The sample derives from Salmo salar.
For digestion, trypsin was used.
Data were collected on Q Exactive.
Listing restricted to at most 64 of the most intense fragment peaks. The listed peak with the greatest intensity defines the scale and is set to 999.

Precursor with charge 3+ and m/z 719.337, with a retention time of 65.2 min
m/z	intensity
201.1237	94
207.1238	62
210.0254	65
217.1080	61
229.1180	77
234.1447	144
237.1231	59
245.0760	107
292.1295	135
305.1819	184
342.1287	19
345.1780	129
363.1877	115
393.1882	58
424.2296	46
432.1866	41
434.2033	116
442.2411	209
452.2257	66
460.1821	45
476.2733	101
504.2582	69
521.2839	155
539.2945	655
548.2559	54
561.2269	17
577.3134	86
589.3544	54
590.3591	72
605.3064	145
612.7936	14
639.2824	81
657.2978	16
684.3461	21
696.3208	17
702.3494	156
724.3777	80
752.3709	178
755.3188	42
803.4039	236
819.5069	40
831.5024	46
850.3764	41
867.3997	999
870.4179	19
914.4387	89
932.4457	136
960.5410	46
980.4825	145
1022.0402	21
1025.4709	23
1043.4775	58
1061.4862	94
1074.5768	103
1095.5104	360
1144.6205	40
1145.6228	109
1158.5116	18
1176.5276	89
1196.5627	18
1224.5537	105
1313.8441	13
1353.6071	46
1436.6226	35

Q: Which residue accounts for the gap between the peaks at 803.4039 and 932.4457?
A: Subtraction gives 129.0418, which matches the residue mass of glutamate (E) (129.0426).

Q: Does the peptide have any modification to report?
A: None.

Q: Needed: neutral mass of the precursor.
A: It is 2154.989 Da, since (m/z − 1.00728) × 3 gives that value.

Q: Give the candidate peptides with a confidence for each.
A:
1. LDRGYFDLDEETYPHGTK	99%

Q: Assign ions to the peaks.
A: 305.1819 -> y3, 539.2945 -> y5, 803.4039 -> y7, 932.4457 -> y8, 1061.4862 -> y9, 229.1180 -> b2, 442.2411 -> b4, 605.3064 -> b5, 752.3709 -> b6, 867.3997 -> b7, 434.2033 -> b7^2, 980.4825 -> b8, 1095.5104 -> b9, 548.2559 -> b9^2, 1224.5537 -> b10, 1353.6071 -> b11, 521.2839 -> y5-18, 684.3461 -> y6-18, 914.4387 -> y8-18, 1043.4775 -> y9-18, 1158.5116 -> y10-18, 424.2296 -> b4-18, 850.3764 -> b7-17, 1436.6226 -> b12-18, 201.1237 -> a2, 577.3134 -> a5, 724.3777 -> a6, 1196.5627 -> a10, 245.0760 -> internal DE, 393.1882 -> internal PHGT
Looks chimeric with: AGYANEQLLIESK (2+, m/z 718.37): 234.1447 -> y2, 292.1295 -> b3, 363.1877 -> y3, 476.2733 -> y4, 589.3544 -> y5, 1144.6205 -> y10